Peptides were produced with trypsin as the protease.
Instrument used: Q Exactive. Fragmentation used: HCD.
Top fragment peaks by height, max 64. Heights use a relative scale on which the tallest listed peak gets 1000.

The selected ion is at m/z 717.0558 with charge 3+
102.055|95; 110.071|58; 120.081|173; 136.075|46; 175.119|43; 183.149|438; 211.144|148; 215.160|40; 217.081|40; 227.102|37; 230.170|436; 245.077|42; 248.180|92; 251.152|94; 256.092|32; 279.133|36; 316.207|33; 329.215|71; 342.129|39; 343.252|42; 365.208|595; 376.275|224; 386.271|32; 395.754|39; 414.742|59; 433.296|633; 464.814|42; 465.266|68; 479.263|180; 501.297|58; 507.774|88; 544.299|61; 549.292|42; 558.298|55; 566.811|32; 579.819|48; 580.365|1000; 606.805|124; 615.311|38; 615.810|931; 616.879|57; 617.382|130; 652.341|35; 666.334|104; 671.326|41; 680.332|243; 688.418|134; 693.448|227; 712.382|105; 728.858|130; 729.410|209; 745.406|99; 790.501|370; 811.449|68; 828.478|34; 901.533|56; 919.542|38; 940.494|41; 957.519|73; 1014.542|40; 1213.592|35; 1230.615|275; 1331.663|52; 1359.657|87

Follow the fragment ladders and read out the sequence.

From precursor m/z 717.0558 and charge 3+, the neutral mass comes to 2148.146 Da.

Take water plus a proton (19.018) as the start and read the y series from the C-terminus:
y1 376.275: +357.257 = K(+229.16)
y2 433.296: +57.021 = G
y3 580.365: +147.069 = F
y4 693.448: +113.083 = L/I
y5 790.501: +97.053 = P
y6 919.542: +129.041 = E
MH+ minus the last y ion: 1229.61 = residues left unassigned

b ladder, starting at 1.007 for a proton, read from the N-terminus:
b1 386.271: +385.264 = R with the terminal +229.16
b2 501.297: +115.026 = D
b4 729.410: +228.113 = possibly D + L/I, or E + V, or M + P (order not shown)
b5 828.478: +99.068 = V
b6 957.519: +129.041 = E
b7 1014.542: +57.023 = G
b9 1230.615: +216.073 = possibly D + T, or E + S (order not shown)
b10 1359.657: +129.042 = E

What the steps support is (tmt)-RD<gap 228.113>VEG<gap 216.073>EPLFGK(tmt); they leave the rest open. Each L may be isoleucine.

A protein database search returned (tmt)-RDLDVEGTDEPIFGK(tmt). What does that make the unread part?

LD accounts for the 228.113 gap (calc. 228.111).
TD accounts for the 216.073 gap (calc. 216.075).
The peptide's calculated mass is 2148.147 Da.

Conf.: near certain, 99%
Identified fragments: 580.365 [y_3]; 615.810 [b_9²⁺]; 433.296 [y_2]; 365.208 [b_4²⁺]; 183.149 [internal PI-CO]; 230.170 [cleaved tag]; 790.501 [y_5]; 1230.615 [b_9]; 680.332 [b_10²⁺]; 693.448 [y_4]; 376.275 [y_1]; 729.410 [b_4]; 479.263 [b_6²⁺]; 120.081 [immonium F]; 211.144 [internal PI]; 728.858 [b_11²⁺]; 606.805 [b_9-H2O²⁺]; 712.382 [b_4-NH3]; 102.055 [immonium E]; 251.152 [b_2²⁺]; 507.774 [b_7²⁺]; 1359.657 [b_10]; 957.519 [b_6]; 811.449 [b_5-NH3]; 414.742 [b_5²⁺]; 501.297 [b_2]; 901.533 [y_6-H2O]; 558.298 [b_8²⁺]; 1331.663 [a_10]; 549.292 [b_8-H2O²⁺]; 245.077 [internal DE]; 671.326 [b_10-H2O²⁺]; 940.494 [b_6-NH3]; 1014.542 [b_7]; 217.081 [internal TD]; 342.129 [internal DEP]; 395.754 [y_5²⁺]; 919.542 [y_6]; 227.102 [internal EP]; 652.341 [y_10-H2O²⁺]; 1213.592 [b_9-NH3]; 828.478 [b_5]; 386.271 [b_1]